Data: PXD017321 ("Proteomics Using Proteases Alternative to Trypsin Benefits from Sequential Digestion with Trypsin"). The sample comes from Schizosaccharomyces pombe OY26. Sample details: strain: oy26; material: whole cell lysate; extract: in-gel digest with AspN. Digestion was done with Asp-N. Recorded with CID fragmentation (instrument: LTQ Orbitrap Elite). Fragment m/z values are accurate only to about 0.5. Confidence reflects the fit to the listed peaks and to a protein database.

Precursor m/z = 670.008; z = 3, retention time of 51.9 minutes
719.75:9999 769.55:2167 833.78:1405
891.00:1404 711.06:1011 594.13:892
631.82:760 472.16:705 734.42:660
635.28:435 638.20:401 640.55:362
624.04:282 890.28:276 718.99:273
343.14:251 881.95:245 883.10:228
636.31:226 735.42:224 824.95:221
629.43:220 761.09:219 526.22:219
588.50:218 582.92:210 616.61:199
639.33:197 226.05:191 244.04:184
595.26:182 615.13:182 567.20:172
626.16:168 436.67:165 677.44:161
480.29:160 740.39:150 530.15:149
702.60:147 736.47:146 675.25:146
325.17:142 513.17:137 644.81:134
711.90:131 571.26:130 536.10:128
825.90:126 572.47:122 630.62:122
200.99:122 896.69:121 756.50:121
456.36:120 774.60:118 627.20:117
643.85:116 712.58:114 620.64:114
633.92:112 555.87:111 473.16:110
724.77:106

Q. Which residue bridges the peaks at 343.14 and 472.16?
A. The interval measures 129.02 and matches glutamate (E), residue mass 129.04.

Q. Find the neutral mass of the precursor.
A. First m/z − 1.00728, then × 3: 2007.002 Da.

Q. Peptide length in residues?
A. A total of 19 residues.

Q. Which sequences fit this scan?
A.
#1 DLNEVPARQNHGFARAAAA | 99%

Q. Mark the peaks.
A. y8+ at 734.42; y12++ at 635.28; y14++ at 719.75; y16++ at 833.78; y17+++ at 594.13; y18+++ at 631.82; b3+ at 343.14; b4+ at 472.16; y14-NH3++ at 711.06; b4+ 13C at 473.16; y8+ 13C at 735.42

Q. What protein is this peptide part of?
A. Importin subunit beta-1 (kap95, O13864), residues 302 to 320.

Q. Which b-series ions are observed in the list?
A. b3 and b4.

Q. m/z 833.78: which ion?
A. m/z 833.78 corresponds to y16++, i.e. the last 16 residues (EVPARQNHGFARAAAA), charge 2+.

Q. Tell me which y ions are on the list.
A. y8, y12, y14, y16, y17 and y18.